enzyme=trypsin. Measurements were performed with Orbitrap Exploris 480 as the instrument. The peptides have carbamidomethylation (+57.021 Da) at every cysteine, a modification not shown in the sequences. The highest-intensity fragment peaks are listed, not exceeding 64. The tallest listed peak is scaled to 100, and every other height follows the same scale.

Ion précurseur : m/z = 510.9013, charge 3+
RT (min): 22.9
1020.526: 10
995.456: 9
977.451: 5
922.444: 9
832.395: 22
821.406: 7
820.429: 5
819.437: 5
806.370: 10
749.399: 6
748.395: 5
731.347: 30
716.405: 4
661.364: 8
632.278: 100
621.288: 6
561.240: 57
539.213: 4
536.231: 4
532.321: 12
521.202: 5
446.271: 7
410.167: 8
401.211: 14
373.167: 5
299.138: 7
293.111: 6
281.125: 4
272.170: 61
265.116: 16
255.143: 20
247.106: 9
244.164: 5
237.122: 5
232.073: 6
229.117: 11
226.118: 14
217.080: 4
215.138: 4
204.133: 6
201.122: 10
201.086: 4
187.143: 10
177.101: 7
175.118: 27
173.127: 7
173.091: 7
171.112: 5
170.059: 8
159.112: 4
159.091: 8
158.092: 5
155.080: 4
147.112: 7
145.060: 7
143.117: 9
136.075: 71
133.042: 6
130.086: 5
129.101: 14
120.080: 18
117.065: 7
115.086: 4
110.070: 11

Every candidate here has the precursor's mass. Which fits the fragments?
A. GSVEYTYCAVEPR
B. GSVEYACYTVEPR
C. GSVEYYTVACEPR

It's C: GSVEYYTVACEPR. Matches among the b and y ions: 8 for A, 7 for B and 12 for C.

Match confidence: 99%
Peak assignments: 632.278 = y5+ | 136.075 = immonium Y | 272.170 = y2+ | 561.240 = y4+ | 731.347 = y6+ | 175.118 = y1+ | 832.395 = y7+ | 255.143 = y2-NH3+ | 265.116 = internal-YT | 401.211 = y3+ | 226.118 = b3-H2O+ | 229.117 = internal-VE | 201.122 = internal-TV | 995.456 = y8+ | 247.106 = internal-YT-H2O | 143.117 = internal-VA-CO | 173.127 = internal-TV-CO | 117.065 = a2+ | 145.060 = b2+ | 293.111 = internal-EY | 133.042 = immonium C(cam) | 232.073 = internal-AC | 171.112 = internal-VA | 977.451 = y8-H2O+ | 373.167 = b4+ | 237.122 = internal-YT-CO | 158.092 = y1-NH3+ | 281.125 = y4++ | 536.231 = b5+